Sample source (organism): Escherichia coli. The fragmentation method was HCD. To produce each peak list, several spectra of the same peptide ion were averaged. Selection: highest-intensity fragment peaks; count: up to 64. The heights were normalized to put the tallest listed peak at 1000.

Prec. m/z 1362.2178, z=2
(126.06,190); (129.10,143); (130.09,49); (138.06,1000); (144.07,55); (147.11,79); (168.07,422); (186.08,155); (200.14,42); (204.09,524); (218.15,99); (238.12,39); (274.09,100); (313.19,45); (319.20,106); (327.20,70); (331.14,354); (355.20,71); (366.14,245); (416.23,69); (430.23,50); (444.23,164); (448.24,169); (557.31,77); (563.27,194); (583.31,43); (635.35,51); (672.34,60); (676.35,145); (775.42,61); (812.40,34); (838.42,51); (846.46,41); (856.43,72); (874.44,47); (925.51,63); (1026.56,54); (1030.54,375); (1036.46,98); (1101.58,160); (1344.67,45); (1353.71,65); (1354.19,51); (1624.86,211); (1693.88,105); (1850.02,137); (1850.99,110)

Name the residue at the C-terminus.
Lysine, i.e. K.

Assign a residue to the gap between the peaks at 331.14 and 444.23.
The separation is 113.09, consistent with leucine or isoleucine (L/I) at residue mass 113.08.

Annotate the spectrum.
- y1+, 147.11
- y2+, 218.15
- y3+, 319.20
- y4+, 448.24
- y5+, 563.27
- y6+, 676.35
- y7+, 775.42
- y8+, 846.46
- y10+, 1030.54
- y11+, 1101.58
- y16+, 1624.86
- y18+, 1850.02
- y18++, 925.51
- y20++, 1026.56
- b3+, 331.14
- b4+, 444.23
- b5+, 557.31
- b6+, 672.34
- b8+, 874.44
- b16+, 1693.88
- y1-H2O+, 129.10
- y1-NH3+, 130.09
- y2-H2O+, 200.14
- y4-H2O+, 430.23
- b8-H2O+, 856.43
- a4+, 416.23
- precursor-NH3++, 1353.71
- internal-AQI, 313.19
- internal-TPK, 327.20
- internal-PSAV, 355.20
- internal-PSAVID, 583.31
- precursor-NH3++ isotope, 1354.19
- y18+ isotope, 1850.99

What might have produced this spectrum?
MAQILDTTPKPAQNIAPSAVIDETAK (prob. 99%)

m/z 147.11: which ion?
At m/z 147.11 the ion is y1+, which denotes the last residue (K), charge 1+.

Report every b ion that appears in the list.
b3, b4, b5, b6, b8 and b16.